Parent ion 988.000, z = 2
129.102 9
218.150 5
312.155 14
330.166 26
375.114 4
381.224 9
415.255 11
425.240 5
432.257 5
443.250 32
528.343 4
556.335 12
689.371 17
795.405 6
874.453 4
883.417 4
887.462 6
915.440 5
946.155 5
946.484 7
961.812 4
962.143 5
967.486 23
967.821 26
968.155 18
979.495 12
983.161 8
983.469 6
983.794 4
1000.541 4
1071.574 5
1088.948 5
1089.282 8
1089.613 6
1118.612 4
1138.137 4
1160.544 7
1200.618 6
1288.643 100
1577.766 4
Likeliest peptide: MPAVQEMAHTLAGKEPHK
How sure: low, 60%
Assignments:
381.224,y3
129.102,y1-H2O
1577.766,b15-NH3
979.495,precursor-NH3²⁺

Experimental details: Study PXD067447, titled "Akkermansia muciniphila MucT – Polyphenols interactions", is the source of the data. Sample from Akkermansia muciniphila ATCC BAA-835. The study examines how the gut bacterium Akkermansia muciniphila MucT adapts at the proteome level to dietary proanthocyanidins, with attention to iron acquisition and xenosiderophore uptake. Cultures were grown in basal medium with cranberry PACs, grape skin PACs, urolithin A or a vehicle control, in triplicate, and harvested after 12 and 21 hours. Recorded for this sample: strain: MucT (ATCC BAA-835); material: cells; medium: basal medium; treatment: vehicle control; time: 21 h. Digestion was done with trypsin. The mass spectrometer used was Orbitrap Exploris 480, with HCD as the fragmentation method.